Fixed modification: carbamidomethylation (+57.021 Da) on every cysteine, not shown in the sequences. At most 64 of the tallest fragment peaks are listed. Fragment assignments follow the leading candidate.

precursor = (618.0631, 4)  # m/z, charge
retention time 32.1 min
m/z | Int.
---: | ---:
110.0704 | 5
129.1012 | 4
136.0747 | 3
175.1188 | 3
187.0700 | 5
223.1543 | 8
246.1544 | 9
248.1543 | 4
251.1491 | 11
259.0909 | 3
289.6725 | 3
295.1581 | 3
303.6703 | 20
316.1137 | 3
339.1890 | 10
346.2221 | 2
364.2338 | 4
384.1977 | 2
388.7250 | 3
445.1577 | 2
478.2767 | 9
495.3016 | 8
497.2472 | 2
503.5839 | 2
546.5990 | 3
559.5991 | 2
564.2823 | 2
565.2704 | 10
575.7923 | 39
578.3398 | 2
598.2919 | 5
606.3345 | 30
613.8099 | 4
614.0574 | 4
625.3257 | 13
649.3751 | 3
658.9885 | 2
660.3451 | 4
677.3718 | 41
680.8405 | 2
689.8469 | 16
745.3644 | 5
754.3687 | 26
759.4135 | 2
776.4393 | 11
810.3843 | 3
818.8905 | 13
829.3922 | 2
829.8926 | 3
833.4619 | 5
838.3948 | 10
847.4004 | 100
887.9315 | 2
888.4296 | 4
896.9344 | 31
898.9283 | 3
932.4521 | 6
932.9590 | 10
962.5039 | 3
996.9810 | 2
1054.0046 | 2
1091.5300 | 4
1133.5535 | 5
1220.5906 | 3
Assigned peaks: 110.0704 (immonium H); 175.1188 (y1); 187.0700 (internal GE); 223.1543 (a2); 246.1544 (y2); 251.1491 (b2); 259.0909 (internal EE); 295.1581 (b5-NH3²⁺); 303.6703 (b5²⁺); 316.1137 (internal GEE); 339.1890 (b6²⁺); 346.2221 (b3-H2O); 364.2338 (b3); 384.1977 (y9³⁺); 388.7250 (b7²⁺); 445.1577 (internal GEEE); 478.2767 (b4); 565.2704 (y14³⁺); 575.7923 (y9²⁺); 578.3398 (a5); 598.2919 (y15³⁺); 606.3345 (b5); 613.8099 (parent-NH3⁴⁺); 614.0574 (parent-NH3⁴⁺+i); 625.3257 (y10²⁺); 649.3751 (a6); 677.3718 (b6); 680.8405 (y11-H2O²⁺); 689.8469 (y11²⁺); 745.3644 (y12-H2O²⁺); 754.3687 (y12²⁺); 759.4135 (b7-NH3); 776.4393 (b7); 810.3843 (y13-NH3²⁺); 818.8905 (y13²⁺); 833.4619 (b8); 838.3948 (y14-H2O²⁺); 847.4004 (y14²⁺); 887.9315 (b16-NH3²⁺); 888.4296 (y15-NH3²⁺); 896.9344 (y15²⁺); 932.4521 (y16²⁺); 932.9590 (y16²⁺+i); 962.5039 (b9); 1133.5535 (y9-NH3); 1220.5906 (b11)
Assignment: HLLNQAVGEEEVPKCSFREAR
Certainty: 0.99
Alternatives: none in contention
PTMs: only the fixed ones | Error: +0.1 ppm | Intensity explained: 90% | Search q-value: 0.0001 | Species: Homo sapiens | Neutral mass: 2468.223 Da | Order taken from the database: H1-L2, P13-E19

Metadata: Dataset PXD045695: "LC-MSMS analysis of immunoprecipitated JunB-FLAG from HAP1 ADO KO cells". Organism(s): Homo sapiens. Recorded for this sample: strain: HAP1; material: cells; genotype: ADO knockout, transfected with JUNB-FLAG plasmid; health: chronic myelogenous leukemia derived cell line; treatment: non-targeting control siRNA; dose: 25 nM siRNA; medium: IMDM; extract: JUNB-FLAG immunoprecipitation (Flag-Trap), Arg-C digest. For these measurements the instrument was Orbitrap Eclipse and fragmentation was done by HCD.